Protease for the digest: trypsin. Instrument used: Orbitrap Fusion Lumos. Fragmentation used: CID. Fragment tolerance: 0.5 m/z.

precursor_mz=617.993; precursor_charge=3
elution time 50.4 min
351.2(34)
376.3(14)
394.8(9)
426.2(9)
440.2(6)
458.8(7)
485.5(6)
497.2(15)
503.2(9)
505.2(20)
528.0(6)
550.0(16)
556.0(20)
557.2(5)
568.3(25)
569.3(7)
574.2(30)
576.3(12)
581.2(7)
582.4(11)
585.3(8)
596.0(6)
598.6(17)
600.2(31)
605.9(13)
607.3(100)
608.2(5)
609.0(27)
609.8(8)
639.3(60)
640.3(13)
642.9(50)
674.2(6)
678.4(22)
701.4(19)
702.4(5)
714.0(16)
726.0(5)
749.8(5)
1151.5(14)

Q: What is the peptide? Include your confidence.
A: GEPAAAAAPEAGASPVEK(tmt) [99%]

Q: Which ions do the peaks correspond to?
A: 351.2 is y4++; 376.3 is y1; 394.8 is y5++; 426.2 is b5; 458.8 is y7++; 497.2 is b6; 505.2 is y2; 550.0 is y9-H2O++; 568.3 is b7; 569.3 is b7 13C; 576.3 is b14++; 607.3 is y10++; 639.3 is b8; 640.3 is b8 13C; 642.9 is y11++; 674.2 is b16++; 678.4 is y12++; 701.4 is y4; 702.4 is y4 13C; 714.0 is y13++; 1151.5 is b14

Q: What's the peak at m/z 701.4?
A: That peak, m/z 701.4, is y4: the last 4 residues (PVEK), charge 1+.

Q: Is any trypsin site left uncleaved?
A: No missed sites.

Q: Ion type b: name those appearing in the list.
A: b5, b6, b7, b8, b14 and b16.